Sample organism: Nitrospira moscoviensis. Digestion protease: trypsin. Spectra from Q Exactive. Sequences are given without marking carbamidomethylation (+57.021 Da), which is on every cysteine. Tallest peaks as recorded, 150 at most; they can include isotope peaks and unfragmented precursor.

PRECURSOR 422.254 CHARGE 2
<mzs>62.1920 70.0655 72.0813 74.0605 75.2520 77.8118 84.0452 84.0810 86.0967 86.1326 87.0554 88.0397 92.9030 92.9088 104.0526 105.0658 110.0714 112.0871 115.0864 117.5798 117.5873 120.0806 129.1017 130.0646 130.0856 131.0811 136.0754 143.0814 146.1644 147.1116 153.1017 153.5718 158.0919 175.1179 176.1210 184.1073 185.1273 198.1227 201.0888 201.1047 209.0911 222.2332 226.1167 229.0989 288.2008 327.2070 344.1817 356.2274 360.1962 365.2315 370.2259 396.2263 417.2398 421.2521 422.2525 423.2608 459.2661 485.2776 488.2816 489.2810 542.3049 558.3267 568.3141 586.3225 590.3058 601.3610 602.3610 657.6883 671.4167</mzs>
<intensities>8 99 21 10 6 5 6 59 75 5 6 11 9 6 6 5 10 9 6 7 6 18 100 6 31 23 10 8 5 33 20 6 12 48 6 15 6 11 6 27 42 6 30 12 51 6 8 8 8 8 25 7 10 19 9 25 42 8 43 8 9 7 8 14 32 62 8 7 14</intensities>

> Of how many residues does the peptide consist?
7 residues long.

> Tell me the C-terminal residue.
It is arginine (R).

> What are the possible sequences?
* NKLAEIR, 0.99

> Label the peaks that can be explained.
86.0967: immonium L/I, 601.3610: y5, 84.0810: immonium K-NH3, 288.2008: y2, 175.1179: y1, 488.2816: y4, 226.1167: b2-NH3, 158.0919: y1-NH3, 417.2398: y3, 112.0871: immonium R-NH3, 422.2525: parent²⁺, 365.2315: y6²⁺, 356.2274: b3, 602.3610: y5 M+1, 489.2810: y4 M+1, 87.0554: a1, 176.1210: y1 M+1, 84.0452: immonium E-H2O

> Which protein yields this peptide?
Putative Tol-Pal system protein YbgF (NITMOv2_3693, A0A0K2GGJ8), residues 253 to 259.

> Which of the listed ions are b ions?
b3.

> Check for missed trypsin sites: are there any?
The count is 1, after K2.